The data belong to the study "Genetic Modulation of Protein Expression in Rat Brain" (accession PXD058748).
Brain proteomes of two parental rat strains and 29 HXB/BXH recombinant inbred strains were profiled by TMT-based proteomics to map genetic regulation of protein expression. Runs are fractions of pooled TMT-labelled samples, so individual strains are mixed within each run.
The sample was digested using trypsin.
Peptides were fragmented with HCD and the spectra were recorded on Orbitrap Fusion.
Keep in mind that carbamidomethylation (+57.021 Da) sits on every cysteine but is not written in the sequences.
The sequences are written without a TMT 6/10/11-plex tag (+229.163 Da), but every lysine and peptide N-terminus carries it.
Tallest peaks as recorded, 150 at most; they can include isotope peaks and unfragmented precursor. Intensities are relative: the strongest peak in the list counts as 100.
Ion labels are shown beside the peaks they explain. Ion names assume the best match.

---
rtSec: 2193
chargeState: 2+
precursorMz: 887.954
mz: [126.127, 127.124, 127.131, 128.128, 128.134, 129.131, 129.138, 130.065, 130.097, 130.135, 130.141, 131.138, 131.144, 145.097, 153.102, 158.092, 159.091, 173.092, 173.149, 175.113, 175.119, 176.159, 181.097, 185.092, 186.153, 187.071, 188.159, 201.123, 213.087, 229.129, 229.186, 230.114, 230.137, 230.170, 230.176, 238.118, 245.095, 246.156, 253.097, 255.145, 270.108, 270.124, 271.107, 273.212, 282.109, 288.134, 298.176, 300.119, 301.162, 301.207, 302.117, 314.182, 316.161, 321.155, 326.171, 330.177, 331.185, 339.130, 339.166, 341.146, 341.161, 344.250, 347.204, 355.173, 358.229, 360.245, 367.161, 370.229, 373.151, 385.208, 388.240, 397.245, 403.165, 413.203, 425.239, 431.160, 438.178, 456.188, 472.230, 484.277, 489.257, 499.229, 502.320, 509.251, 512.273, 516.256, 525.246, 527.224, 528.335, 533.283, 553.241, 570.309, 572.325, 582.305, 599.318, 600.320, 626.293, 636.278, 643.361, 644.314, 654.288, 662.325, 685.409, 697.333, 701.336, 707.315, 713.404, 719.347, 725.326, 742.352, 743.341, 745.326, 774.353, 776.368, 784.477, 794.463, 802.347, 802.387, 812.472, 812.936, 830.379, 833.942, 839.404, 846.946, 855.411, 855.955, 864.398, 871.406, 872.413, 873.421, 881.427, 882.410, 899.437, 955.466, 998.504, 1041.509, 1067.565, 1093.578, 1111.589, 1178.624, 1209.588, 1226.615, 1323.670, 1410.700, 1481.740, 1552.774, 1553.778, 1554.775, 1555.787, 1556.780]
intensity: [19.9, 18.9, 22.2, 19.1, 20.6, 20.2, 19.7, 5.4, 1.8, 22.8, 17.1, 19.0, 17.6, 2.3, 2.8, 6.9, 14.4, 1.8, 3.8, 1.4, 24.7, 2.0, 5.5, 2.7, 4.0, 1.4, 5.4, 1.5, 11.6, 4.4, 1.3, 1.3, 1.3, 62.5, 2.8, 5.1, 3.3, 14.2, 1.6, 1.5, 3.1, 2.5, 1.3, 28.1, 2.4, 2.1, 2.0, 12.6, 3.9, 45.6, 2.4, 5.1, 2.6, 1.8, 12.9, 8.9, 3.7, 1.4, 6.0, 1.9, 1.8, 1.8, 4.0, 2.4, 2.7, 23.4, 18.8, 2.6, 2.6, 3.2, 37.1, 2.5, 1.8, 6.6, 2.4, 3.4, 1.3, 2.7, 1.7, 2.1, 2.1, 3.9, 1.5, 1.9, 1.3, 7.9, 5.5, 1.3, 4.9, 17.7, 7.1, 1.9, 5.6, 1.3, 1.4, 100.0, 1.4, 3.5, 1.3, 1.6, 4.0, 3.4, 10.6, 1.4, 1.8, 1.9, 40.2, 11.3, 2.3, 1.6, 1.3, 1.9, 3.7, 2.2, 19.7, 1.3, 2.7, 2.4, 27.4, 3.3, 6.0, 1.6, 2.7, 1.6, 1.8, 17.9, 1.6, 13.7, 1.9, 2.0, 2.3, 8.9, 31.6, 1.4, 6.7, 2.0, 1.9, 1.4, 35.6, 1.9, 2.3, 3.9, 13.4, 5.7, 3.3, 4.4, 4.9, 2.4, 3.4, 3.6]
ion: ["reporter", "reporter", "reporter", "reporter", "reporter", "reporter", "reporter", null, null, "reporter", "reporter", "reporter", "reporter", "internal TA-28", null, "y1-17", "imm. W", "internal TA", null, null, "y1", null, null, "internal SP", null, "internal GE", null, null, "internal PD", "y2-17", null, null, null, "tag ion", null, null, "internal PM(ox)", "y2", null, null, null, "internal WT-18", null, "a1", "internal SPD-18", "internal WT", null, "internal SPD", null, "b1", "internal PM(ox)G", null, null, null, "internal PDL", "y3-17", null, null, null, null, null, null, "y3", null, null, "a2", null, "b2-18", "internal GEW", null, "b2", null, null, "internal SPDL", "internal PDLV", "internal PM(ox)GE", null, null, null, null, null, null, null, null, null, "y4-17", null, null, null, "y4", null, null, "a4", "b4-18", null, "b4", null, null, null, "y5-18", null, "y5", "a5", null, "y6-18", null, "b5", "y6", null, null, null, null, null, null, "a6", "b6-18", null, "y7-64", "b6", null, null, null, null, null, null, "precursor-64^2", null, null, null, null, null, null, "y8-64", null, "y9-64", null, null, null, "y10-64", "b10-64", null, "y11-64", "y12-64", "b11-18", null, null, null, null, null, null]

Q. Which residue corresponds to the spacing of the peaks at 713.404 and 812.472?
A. gap=99.068; residue=valine (V); residue mass=99.068

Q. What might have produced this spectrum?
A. ASPDLVPM(ox)GEWTAR
Estimated probability: 0.99

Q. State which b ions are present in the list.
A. b1, b2, b4, b5 and b6.

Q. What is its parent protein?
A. AP-2 complex subunit alpha (Ap2a1, A0A8I6A4J2), residues 213 to 226.

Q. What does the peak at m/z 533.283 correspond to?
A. m/z: 533.283 | Ion: y4 | Description: the last 4 residues (WTAR), charge 1+

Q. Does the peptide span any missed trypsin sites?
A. It has none.